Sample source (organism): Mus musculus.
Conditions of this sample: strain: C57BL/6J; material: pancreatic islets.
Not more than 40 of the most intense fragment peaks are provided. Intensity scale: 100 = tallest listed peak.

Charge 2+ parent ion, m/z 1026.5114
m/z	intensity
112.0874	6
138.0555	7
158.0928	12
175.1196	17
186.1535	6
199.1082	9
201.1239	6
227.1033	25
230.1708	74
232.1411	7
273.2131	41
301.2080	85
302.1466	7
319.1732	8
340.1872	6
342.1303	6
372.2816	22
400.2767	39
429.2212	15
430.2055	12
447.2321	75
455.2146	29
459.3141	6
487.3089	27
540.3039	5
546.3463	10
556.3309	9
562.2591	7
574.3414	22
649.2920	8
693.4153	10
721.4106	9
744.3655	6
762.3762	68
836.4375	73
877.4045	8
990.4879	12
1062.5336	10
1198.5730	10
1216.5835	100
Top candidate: [TMT6plex]-AVSSFDPEIDLSN[Deamidated]QSGR 99%
Theoretical neutral mass: 2051.0010 Da
Error: +3.5 ppm
Share of listed intensity explained: 98%
Cleavages seen: 15 of 16
Organism: Mus musculus
Precursor neutral mass: 2051.008 Da
Annotated peaks:
112.0874	6	immonium R-17
138.0555	7	?
158.0928	12	y(1)-17
175.1196	17	y(1)
186.1535	6	?
199.1082	9	PE-28 internal
201.1239	6	LS internal
227.1033	25	PE internal
230.1708	74	whole tag
232.1411	7	y(2)
273.2131	41	a(1)
301.2080	85	b(1)
302.1466	7	y(3)-17
319.1732	8	y(3)
340.1872	6	PEI internal
342.1303	6	DPE internal
372.2816	22	a(2)
400.2767	39	b(2)
429.2212	15	y(4)-18
430.2055	12	y(4)-17
447.2321	75	y(4)
455.2146	29	DPEI internal
459.3141	6	a(3)
487.3089	27	b(3)
540.3039	5	?
546.3463	10	a(4)
556.3309	9	b(4)-18
562.2591	7	y(5)
574.3414	22	b(4)
649.2920	8	y(6)
693.4153	10	a(5)
721.4106	9	b(5)
744.3655	6	y(7)-18
762.3762	68	y(7)
836.4375	73	b(6)
877.4045	8	y(8)
990.4879	12	y(9)
1062.5336	10	b(8)
1198.5730	10	y(11)-18
1216.5835	100	y(11)